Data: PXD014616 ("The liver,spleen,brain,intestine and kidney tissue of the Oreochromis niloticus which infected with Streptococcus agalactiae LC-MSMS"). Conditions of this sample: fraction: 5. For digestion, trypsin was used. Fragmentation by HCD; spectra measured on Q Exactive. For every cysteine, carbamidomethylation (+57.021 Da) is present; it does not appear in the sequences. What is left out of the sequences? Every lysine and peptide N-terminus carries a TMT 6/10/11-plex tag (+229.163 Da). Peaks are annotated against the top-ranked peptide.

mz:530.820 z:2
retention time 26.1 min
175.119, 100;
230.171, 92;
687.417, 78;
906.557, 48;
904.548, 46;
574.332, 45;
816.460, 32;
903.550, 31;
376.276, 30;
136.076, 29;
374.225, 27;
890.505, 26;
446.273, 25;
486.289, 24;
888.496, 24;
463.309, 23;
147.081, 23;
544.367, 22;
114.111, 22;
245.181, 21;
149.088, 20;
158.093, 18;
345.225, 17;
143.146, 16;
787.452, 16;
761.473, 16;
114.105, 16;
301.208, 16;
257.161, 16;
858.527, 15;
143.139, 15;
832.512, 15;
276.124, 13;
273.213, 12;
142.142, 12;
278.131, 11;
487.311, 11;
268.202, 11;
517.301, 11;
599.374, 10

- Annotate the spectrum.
  175.119  y(1)
345.225  y(3)
574.332  y(5)
687.417  y(6)
374.225  b(2)
487.311  b(3)
787.452  b(6)
158.093  y(1)-NH3
257.161  y(2)-NH3
230.171  intact tag

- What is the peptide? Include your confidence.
  1) SGLTQAVR	95%

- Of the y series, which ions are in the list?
  y1, y3, y5 and y6.